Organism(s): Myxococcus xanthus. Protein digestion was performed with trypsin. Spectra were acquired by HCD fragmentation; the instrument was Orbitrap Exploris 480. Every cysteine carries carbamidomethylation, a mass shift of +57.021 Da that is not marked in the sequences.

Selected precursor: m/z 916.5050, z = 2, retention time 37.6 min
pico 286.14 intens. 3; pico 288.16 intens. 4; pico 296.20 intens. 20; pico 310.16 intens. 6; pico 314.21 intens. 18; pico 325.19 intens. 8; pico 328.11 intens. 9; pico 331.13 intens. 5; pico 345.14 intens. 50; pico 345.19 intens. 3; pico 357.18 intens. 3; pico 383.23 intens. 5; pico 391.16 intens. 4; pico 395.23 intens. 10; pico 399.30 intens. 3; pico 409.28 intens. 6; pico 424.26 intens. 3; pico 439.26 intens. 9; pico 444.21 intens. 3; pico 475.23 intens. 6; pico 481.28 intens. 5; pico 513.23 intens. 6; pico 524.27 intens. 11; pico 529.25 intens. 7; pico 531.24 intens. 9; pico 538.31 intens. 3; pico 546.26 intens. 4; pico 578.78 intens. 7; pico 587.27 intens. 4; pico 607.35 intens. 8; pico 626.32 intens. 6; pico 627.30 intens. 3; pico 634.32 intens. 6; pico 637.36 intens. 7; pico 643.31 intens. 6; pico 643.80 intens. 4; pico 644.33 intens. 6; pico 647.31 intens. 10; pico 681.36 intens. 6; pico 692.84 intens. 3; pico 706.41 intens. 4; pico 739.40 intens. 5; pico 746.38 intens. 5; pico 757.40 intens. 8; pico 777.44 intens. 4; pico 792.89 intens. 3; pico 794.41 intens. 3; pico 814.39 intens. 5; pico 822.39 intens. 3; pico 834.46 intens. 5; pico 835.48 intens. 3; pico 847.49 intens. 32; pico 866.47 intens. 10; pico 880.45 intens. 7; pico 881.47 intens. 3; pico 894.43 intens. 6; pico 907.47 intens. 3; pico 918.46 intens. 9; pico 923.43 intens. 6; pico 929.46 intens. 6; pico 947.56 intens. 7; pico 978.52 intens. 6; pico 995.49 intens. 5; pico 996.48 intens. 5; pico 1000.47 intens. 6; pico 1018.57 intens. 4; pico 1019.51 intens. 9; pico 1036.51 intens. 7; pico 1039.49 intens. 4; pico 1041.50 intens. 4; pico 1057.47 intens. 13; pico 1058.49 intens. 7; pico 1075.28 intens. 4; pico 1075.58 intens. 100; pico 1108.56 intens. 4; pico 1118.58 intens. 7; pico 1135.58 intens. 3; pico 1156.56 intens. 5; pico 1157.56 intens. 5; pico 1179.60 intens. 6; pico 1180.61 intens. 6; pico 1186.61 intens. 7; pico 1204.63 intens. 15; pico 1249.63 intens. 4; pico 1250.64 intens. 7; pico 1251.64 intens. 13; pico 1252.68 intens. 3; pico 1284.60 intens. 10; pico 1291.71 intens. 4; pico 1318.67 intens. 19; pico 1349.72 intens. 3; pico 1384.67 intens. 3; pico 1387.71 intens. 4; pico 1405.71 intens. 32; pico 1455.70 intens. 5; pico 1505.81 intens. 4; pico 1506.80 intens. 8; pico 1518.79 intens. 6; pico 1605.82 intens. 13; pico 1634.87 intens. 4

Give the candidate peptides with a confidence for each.
LLSLSNEPMPLLETFK
ID confidence: good, 90%

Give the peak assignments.
* 288.16 = int SLS
* 296.20 = b3-H2O
* 314.21 = b3
* 331.13 = int SNE
* 395.23 = y3
* 409.28 = b4-H2O
* 444.21 = int LSNE
* 524.27 = y4
* 637.36 = y5
* 681.36 = int PMPLLE
* 739.40 = b7-H2O
* 757.40 = b7
* 794.41 = y14-H2O++
* 847.49 = y7
* 978.52 = y8
* 1075.58 = y9
* 1186.61 = y10-H2O
* 1204.63 = y10
* 1291.71 = b12-NH3
* 1318.67 = y11
* 1387.71 = y12-H2O
* 1405.71 = y12
* 1518.79 = y13
* 1605.82 = y14